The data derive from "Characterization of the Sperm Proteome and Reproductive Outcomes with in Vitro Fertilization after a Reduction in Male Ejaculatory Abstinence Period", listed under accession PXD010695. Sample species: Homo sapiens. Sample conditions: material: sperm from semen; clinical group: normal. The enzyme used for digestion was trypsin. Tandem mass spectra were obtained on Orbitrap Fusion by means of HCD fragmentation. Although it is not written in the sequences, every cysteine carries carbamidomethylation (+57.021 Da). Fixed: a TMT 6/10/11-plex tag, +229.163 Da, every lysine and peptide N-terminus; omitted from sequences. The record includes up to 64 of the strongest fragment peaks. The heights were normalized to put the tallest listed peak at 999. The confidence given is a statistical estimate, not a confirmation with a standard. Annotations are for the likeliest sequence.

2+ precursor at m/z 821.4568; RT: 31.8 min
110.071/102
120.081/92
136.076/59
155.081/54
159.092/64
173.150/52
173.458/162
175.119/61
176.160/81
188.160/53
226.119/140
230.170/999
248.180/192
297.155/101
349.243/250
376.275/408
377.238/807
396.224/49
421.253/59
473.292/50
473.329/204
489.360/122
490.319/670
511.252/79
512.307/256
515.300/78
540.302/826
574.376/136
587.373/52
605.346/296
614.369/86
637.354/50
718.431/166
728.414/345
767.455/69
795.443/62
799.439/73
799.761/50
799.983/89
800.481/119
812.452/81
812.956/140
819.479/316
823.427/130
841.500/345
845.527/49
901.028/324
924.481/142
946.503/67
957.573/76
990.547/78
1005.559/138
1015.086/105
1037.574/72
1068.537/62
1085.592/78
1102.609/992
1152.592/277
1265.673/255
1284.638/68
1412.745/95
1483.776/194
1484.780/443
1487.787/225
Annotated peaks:
376.275  y1+
490.319  y2+
605.346  y3+
718.431  y4+
819.479  y5+
1005.559  y6+
1102.609  y7+
1265.673  y8+
377.238  b1+
540.302  b2+
637.354  b3+
823.427  b4+
924.481  b5+
1037.574  b6+
1152.592  b7+
473.292  y2-NH3+
1085.592  y7-NH3+
349.243  a1+
512.307  a2+
795.443  a4+
812.452  prec-H2O++
120.081  imm F
136.076  imm Y
159.092  imm W
230.170  tag ion
812.956  prec-H2O++ 13C
Peptide call: FYPWTIDNK
Confidence in the match: almost certain
Modifications: only the fixed ones
Mass error: +1.4 ppm
Explained intensity: 62%
Backbone bonds with an ion: 8 of 8
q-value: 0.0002
Neutral mass: 1640.899 Da